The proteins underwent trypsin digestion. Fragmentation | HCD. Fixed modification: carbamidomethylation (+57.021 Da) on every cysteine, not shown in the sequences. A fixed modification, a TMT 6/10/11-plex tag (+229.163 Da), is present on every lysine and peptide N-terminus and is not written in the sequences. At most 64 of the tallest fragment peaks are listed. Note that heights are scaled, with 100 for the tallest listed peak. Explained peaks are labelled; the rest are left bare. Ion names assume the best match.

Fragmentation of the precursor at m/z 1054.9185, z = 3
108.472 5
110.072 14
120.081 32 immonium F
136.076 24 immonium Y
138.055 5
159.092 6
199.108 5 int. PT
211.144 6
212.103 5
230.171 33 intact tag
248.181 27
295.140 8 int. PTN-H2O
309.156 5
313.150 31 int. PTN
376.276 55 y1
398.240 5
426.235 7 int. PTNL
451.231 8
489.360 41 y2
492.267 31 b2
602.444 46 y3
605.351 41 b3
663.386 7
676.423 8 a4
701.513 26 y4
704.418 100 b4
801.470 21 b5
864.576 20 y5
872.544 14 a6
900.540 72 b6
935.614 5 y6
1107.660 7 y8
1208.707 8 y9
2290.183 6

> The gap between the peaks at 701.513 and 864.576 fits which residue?
The gap amounts to 163.063; the matching residue is tyrosine (Y) at residue mass 163.063.

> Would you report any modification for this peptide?
The answer is no.

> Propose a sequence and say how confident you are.
FDLVPVPTNLYGDFFTGDAYVILK
Confidence: 0.99

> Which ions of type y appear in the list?
y1, y2, y3, y4, y5, y6, y8 and y9.

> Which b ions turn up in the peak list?
b2, b3, b4, b5 and b6.

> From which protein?
Gelsolin (GSN, P06396), residues 76 to 99.

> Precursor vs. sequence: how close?
The m/z calculates to 1054.9104, so the error is +7.6 ppm.